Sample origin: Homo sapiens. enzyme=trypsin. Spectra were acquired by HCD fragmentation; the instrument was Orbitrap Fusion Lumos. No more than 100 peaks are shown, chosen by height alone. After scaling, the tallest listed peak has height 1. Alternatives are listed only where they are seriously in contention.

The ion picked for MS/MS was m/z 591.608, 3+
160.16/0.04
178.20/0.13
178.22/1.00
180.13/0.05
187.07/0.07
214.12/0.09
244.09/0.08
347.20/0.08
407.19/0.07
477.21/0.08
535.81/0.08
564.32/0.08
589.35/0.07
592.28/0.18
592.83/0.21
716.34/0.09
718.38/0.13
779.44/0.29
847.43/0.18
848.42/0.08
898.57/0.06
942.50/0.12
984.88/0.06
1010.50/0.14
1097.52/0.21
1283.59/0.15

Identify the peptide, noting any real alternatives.
VNEFGESYEEK(gg)ATR [99%]

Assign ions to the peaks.
214.12 = b(2)+; 347.20 = y(3)+; 847.43 = y(6)+; 1010.50 = y(7)+; 1097.52 = y(8)+; 1283.59 = y(10)+

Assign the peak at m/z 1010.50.
m/z 1010.50, ion y(7)+, the last 7 residues (YEEKATR), charge 1+.